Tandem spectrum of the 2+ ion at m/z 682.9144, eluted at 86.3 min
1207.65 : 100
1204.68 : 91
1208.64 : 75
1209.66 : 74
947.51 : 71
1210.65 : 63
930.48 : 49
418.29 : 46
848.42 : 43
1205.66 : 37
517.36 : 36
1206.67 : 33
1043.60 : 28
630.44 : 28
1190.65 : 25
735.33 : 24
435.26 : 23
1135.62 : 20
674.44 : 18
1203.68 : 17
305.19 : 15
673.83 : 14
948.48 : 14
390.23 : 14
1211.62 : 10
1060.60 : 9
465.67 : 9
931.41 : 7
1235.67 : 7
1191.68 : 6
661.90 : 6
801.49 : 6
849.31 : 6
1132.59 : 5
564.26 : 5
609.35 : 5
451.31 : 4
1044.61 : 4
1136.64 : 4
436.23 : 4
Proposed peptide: [TMTpro]-LVLGNEIFR (prob. 0.99)
Formula: C57[13C]7H106N14[15N]2O16
Monoisotopic mass: 1363.8148 Da
Error: -0.4 ppm
Matched intensity: 44%
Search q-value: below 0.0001
Protein: NADH-quinone oxidoreductase subunit D (nuoD, A0A291QD97)
Organism: Streptomyces formicae
Order not fixed by the main ion series: G4-N5
Matched peaks: y3 (435.26), y4 (564.26), y6 (735.33), y7 (848.42), y8 (947.51), b1 (418.29), b2 (517.36), b3 (630.44), b5 (801.49), b6 (930.48), b7 (1043.60), b8 (1190.65), y2-NH3 (305.19), a1 (390.23), precursor-H2O++ (673.83), y3 M+1 (436.23), y7 M+1 (849.31), b6 M+1 (931.41), y8 M+1 (948.48), b7 M+1 (1044.61), b8 M+1 (1191.68)

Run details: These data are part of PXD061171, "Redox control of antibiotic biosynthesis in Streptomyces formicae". The sample was obtained from Streptomyces formicae. The sample: material: whole-cell biomass; medium: SFM agar; time: 5 days growth. Digest: trypsin. How were the spectra acquired? On Orbitrap Eclipse, using CID. Fragments were measured at unit resolution, so match them within 0.5 m/z.